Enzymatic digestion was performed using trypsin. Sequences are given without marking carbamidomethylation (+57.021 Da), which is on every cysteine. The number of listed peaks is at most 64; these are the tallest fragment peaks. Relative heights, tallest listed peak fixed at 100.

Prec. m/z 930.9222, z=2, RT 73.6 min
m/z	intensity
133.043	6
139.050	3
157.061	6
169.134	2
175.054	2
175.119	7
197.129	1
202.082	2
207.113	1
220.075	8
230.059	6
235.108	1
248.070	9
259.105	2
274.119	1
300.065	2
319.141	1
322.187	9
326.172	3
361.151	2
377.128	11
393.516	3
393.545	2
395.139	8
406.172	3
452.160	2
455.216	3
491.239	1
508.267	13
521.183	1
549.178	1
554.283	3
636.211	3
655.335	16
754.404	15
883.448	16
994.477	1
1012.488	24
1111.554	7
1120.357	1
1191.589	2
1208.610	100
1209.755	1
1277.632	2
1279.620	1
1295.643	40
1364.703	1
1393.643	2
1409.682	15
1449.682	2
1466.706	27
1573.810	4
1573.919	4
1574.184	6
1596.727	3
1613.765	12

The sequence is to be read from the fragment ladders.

Precursor m/z 930.9222, charge 2+, neutral mass 1859.830 Da.

With water plus a proton (19.018) as the starting point, the y ladder from the C-terminus reads:
y1 175.119: +156.101 = R
y2 322.187: +147.068 = F
y3 508.267: +186.080 = W
y4 655.335: +147.068 = F
y5 754.404: +99.069 = V
y6 883.448: +129.044 = E
y7 1012.488: +129.040 = E
y8 1111.554: +99.066 = V
y9 1208.610: +97.056 = P
y10 1295.643: +87.033 = S
y11 1409.682: +114.039 = N
y12 1466.706: +57.024 = G
y13 1613.765: +147.059 = F
Beyond the last y ion, up to the whole peptide (MH+): 247.07 = a gap (could be C(+57.02) + S, in either order)

The b-ion series, read from the N-terminus, with a start of 1.007 (one proton):
b2 248.070: +247.063 = a gap (could be C(+57.02) + S, in either order)
b3 395.139: +147.069 = F
b4 452.160: +57.021 = G

Together the steps give <247.063>FGNSPVEEVFWFR, with each open stretch written as its mass.

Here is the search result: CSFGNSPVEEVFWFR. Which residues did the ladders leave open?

The gap of 247.063 is C(cam)S, calculated 247.063.
The peptide's calculated mass is 1859.830 Da.

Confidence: confident, 99%
Fragment ions: 133.043 is a1; 169.134 is int PV-CO; 175.119 is y1; 197.129 is int PV; 202.082 is int NS; 207.113 is int SF-CO; 220.075 is a2; 230.059 is b2-H2O; 235.108 is int SF; 248.070 is b2; 259.105 is int GNS; 319.141 is int FGN; 322.187 is y2; 326.172 is int PVE; 377.128 is b3-H2O; 395.139 is b3; 406.172 is int SFGN; 452.160 is b4; 455.216 is int PVEE; 491.239 is y3-NH3; 508.267 is y3; 549.178 is b5-NH3; 554.283 is int PVEEV; 636.211 is b6-NH3; 655.335 is y4; 754.404 is y5; 883.448 is y6; 994.477 is y7-H2O; 1012.488 is y7; 1111.554 is y8; 1191.589 is y9-NH3; 1208.610 is y9; 1277.632 is y10-H2O; 1295.643 is y10; 1409.682 is y11; 1449.682 is y12-NH3; 1466.706 is y12; 1613.765 is y13